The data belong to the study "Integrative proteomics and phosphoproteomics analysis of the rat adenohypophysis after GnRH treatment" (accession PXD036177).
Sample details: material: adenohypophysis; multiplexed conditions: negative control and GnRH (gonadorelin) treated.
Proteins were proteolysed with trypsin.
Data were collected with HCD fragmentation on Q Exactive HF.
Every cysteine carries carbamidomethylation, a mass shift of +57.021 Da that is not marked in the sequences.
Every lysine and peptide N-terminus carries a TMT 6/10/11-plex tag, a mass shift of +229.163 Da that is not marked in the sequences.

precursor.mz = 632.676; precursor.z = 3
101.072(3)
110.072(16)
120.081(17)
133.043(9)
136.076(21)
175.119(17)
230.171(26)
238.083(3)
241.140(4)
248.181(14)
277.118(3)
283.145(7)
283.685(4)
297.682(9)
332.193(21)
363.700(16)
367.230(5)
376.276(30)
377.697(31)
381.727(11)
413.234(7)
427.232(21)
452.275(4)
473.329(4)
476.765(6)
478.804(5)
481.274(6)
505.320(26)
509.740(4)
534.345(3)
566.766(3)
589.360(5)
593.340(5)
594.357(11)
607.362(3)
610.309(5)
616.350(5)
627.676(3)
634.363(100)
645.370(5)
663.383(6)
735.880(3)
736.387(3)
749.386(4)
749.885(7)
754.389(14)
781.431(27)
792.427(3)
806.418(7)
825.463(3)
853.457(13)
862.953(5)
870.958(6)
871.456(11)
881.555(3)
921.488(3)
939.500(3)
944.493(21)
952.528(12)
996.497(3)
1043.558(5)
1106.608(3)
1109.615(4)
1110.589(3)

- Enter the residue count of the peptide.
  It contains 11 residues.

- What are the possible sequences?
  HNLCVVYFEEK
P(correct): 0.99
Runners-up: n/a

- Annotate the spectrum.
  376.276,y1
505.320,y2
634.363,y3
781.431,y4
944.493,y5
1043.558,y6
367.230,b1
481.274,b2
241.140,b2(2+)
594.357,b3
297.682,b3(2+)
754.389,b4
377.697,b4(2+)
853.457,b5
427.232,b5(2+)
952.528,b6
476.765,b6(2+)
616.350,y3-H2O
825.463,a5
277.118,internal FE
110.072,Imm-H
120.081,Imm-F
133.043,Imm-C(cam)
136.076,Imm-Y
230.171,tag ion

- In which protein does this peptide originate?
  Protein O-mannosyl-transferase TMTC3 (Tmtc3, A6IG92), residues 780 to 790.

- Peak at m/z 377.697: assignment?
  What appears at m/z 377.697 is b4(2+), namely the first 4 residues (HNLC), charge 2+.